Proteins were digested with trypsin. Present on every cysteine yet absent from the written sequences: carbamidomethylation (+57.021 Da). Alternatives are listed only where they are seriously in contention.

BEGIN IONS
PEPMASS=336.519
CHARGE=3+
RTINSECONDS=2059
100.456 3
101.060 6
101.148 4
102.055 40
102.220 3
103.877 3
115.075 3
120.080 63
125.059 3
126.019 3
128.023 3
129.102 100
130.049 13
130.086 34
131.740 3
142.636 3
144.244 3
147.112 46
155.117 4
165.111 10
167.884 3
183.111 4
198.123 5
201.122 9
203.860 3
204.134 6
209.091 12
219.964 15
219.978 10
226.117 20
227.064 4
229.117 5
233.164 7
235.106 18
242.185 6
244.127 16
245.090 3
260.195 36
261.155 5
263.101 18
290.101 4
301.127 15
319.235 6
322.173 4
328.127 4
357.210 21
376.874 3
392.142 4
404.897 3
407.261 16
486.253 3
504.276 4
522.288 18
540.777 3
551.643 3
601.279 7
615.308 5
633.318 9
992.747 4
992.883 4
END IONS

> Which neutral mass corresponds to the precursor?
Applying (m/z − 1.00728) × 3 yields 1006.535 Da.

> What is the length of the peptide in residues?
A total of 8 residues.

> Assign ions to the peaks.
147.112 = y(1) | 260.195 = y(2) | 407.261 = y(3) | 204.134 = y(3) 2+ | 522.288 = y(4) | 244.127 = b(2) | 357.210 = b(3) | 486.253 = b(4) | 601.279 = b(5) | 129.102 = y(1)-H2O | 130.086 = y(1)-NH3 | 242.185 = y(2)-H2O | 504.276 = y(4)-H2O | 226.117 = b(2)-H2O | 201.122 = int. DL-CO | 229.117 = int. DL | 233.164 = int. FL-CO | 235.106 = int. N(+0.98)F-CO | 261.155 = int. FL | 263.101 = int. N(+0.98)F | 392.142 = int. Q(+0.98)N(+0.98)F | 120.080 = Imm-F

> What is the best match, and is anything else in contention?
KDLQ(+0.98)N(+0.98)FLK - 99%

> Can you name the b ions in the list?
b2, b3, b4 and b5.

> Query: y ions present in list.
y1, y2, y3 and y4.